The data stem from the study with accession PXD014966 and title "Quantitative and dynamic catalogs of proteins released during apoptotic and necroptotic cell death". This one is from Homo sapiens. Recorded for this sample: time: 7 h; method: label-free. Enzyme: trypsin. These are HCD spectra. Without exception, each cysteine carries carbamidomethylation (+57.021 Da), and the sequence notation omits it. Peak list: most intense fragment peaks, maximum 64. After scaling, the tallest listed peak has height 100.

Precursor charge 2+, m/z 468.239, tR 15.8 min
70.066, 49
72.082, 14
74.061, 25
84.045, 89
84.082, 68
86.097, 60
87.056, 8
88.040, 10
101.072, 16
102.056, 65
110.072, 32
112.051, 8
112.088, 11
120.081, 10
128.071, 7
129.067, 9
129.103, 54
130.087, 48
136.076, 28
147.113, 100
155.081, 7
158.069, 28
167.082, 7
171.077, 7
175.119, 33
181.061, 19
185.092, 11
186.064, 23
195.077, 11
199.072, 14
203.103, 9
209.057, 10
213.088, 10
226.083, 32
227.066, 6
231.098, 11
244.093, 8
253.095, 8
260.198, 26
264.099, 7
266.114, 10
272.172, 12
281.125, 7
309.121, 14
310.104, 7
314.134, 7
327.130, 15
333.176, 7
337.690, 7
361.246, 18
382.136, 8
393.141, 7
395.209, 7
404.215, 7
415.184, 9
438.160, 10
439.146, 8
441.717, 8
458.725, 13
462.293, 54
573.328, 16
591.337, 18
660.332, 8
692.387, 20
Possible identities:
1. ENTQ[Deamidated]TTIK (0.99)
Monoisotopic mass: 934.4607 Da | From protein: Heterogeneous nuclear ribonucleoprotein K (HNRNPK, P61978) | Position in protein: 172-179 | Precursor neutral mass: 934.463 Da | Order taken from the database: E1-N2
Interpreted peaks:
70.066, 49 ?
72.082, 14 ?
74.061, 25 Imm-T
84.045, 89 Imm-E-H2O
84.082, 68 Imm-K-NH3
86.097, 60 Imm-L/I
87.056, 8 Imm-N
88.040, 10 ?
101.072, 16 ?
102.056, 65 a1
110.072, 32 ?
112.051, 8 ?
112.088, 11 ?
120.081, 10 ?
128.071, 7 ?
129.067, 9 ?
129.103, 54 y1-H2O
130.087, 48 y1-NH3
136.076, 28 ?
147.113, 100 y1
155.081, 7 ?
158.069, 28 ?
167.082, 7 ?
171.077, 7 ?
175.119, 33 ?
181.061, 19 ?
185.092, 11 ?
186.064, 23 ?
195.077, 11 ?
199.072, 14 ?
203.103, 9 ?
209.057, 10 ?
213.088, 10 ?
226.083, 32 b2-H2O
227.066, 6 b2-NH3
231.098, 11 ?
244.093, 8 b2
253.095, 8 ?
260.198, 26 y2
264.099, 7 ?
266.114, 10 ?
272.172, 12 ?
281.125, 7 ?
309.121, 14 ?
310.104, 7 ?
314.134, 7 ?
327.130, 15 b3-H2O
333.176, 7 ?
337.690, 7 y6-H2O²⁺
361.246, 18 y3
382.136, 8 ?
393.141, 7 ?
395.209, 7 ?
404.215, 7 ?
415.184, 9 ?
438.160, 10 ?
439.146, 8 ?
441.717, 8 ?
458.725, 13 ?
462.293, 54 y4
573.328, 16 y5-H2O
591.337, 18 y5
660.332, 8 ?
692.387, 20 y6